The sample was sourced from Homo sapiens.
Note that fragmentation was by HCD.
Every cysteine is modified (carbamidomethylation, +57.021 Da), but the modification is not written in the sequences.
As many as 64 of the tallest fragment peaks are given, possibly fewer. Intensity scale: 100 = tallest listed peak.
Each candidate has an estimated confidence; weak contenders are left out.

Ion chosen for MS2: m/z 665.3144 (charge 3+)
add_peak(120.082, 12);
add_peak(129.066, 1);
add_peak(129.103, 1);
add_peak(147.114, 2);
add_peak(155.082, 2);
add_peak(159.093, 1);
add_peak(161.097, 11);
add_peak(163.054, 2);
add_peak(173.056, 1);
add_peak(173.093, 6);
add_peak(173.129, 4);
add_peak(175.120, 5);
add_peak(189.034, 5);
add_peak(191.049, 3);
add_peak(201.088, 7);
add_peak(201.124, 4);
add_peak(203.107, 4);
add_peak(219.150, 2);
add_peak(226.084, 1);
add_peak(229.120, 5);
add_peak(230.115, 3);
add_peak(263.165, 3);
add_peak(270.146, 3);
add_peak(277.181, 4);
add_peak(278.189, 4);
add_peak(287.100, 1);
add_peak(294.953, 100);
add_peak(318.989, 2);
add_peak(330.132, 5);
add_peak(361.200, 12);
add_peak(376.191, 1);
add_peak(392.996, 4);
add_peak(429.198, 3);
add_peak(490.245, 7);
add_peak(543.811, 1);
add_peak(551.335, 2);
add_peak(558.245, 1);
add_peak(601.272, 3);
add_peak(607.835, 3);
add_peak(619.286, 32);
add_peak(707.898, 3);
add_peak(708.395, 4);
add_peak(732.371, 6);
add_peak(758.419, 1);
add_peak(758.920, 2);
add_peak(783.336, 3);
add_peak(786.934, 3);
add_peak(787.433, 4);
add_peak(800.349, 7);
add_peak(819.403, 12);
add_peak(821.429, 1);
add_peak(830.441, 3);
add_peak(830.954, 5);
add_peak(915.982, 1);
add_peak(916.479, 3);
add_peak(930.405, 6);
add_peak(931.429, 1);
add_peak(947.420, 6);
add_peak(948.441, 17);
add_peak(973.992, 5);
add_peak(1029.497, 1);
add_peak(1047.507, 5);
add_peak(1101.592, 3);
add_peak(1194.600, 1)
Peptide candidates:
1. AEEVENQFVESIEEWR (very strong, 99%)
Error: +7.5 ppm
Measured neutral mass: 1992.921 Da
Order taken from the database: A1-E2, N6-Q7
Peak assignments:
add_peak(120.082, 12) [imm. F];
add_peak(129.066, 1) [none];
add_peak(129.103, 1) [none];
add_peak(147.114, 2) [none];
add_peak(155.082, 2) [none];
add_peak(159.093, 1) [imm. W];
add_peak(161.097, 11) [none];
add_peak(163.054, 2) [none];
add_peak(173.056, 1) [none];
add_peak(173.093, 6) [a2];
add_peak(173.129, 4) [none];
add_peak(175.120, 5) [y1];
add_peak(189.034, 5) [none];
add_peak(191.049, 3) [none];
add_peak(201.088, 7) [b2];
add_peak(201.124, 4) [none];
add_peak(203.107, 4) [none];
add_peak(219.150, 2) [none];
add_peak(226.084, 1) [none];
add_peak(229.120, 5) [none];
add_peak(230.115, 3) [none];
add_peak(263.165, 3) [none];
add_peak(270.146, 3) [none];
add_peak(277.181, 4) [none];
add_peak(278.189, 4) [none];
add_peak(287.100, 1) [none];
add_peak(294.953, 100) [none];
add_peak(318.989, 2) [none];
add_peak(330.132, 5) [b3];
add_peak(361.200, 12) [y2];
add_peak(376.191, 1) [int. FVE];
add_peak(392.996, 4) [none];
add_peak(429.198, 3) [b4];
add_peak(490.245, 7) [y3];
add_peak(543.811, 1) [none];
add_peak(551.335, 2) [none];
add_peak(558.245, 1) [b5];
add_peak(601.272, 3) [y4-18];
add_peak(607.835, 3) [none];
add_peak(619.286, 32) [y4];
add_peak(707.898, 3) [none];
add_peak(708.395, 4) [none];
add_peak(732.371, 6) [y5];
add_peak(758.419, 1) [none];
add_peak(758.920, 2) [none];
add_peak(783.336, 3) [none];
add_peak(786.934, 3) [none];
add_peak(787.433, 4) [none];
add_peak(800.349, 7) [b7];
add_peak(819.403, 12) [y6];
add_peak(821.429, 1) [none];
add_peak(830.441, 3) [none];
add_peak(830.954, 5) [none];
add_peak(915.982, 1) [none];
add_peak(916.479, 3) [none];
add_peak(930.405, 6) [none];
add_peak(931.429, 1) [y7-17];
add_peak(947.420, 6) [b8];
add_peak(948.441, 17) [y7];
add_peak(973.992, 5) [none];
add_peak(1029.497, 1) [y8-18];
add_peak(1047.507, 5) [y8];
add_peak(1101.592, 3) [none];
add_peak(1194.600, 1) [y9]